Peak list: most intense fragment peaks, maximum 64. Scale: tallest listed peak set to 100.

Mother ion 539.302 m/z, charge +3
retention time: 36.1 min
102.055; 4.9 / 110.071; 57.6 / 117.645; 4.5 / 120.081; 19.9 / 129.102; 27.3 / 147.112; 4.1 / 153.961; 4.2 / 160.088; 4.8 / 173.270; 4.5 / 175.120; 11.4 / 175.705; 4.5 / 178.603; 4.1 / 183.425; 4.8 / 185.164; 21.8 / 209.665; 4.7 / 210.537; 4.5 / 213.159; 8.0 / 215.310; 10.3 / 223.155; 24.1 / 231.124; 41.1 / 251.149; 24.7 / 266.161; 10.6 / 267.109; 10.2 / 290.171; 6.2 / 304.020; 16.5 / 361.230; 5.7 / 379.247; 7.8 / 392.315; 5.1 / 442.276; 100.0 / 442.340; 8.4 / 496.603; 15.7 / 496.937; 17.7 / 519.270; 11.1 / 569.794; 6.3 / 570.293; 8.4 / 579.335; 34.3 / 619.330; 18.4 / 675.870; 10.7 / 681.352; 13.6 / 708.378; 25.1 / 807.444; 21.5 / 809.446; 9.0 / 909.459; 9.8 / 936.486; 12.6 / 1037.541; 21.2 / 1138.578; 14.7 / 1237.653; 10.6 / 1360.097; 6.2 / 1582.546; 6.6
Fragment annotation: y(1) = 175.120, y(4) = 442.276, y(5) = 579.335, y(5)++ = 290.171, y(6) = 708.378, y(7) = 807.444, y(8) = 936.486, y(9) = 1037.541, y(9)++ = 519.270, y(10) = 1138.578, y(10)++ = 569.794, y(11) = 1237.653, y(11)++ = 619.330, y(12)++ = 675.870, y(13)+++ = 496.603, b(2) = 266.161, b(3) = 379.247, b(7) = 809.446, b(3)-H2O = 361.230, internal IV-CO = 185.164, internal IV = 213.159, internal HI-CO = 223.155, internal HI = 251.149, internal EH = 267.109, immonium E = 102.055, immonium H = 110.071, y(13)+++ iso1 = 496.937, y(10)++ iso1 = 570.293
Best hit: KHIVTTEVEHPAVR
Estimated confidence: 99%
Chemical formula: C71H118N22O21 | Calculated mass: 1614.8842 Da | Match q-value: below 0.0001 | Protein match: cysteine desulfurase (nifS, A0AAI8QG93) | Species: Helicobacter cinaedi | Residues the ladder does not order: P11-V13

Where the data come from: This sample is of Helicobacter cinaedi CCUG 18818 = ATCC BAA-847 origin. Recorded for this sample: strain: ATCC BAA-847. Cleavage enzyme: trypsin. Source instrument: Q Exactive HF.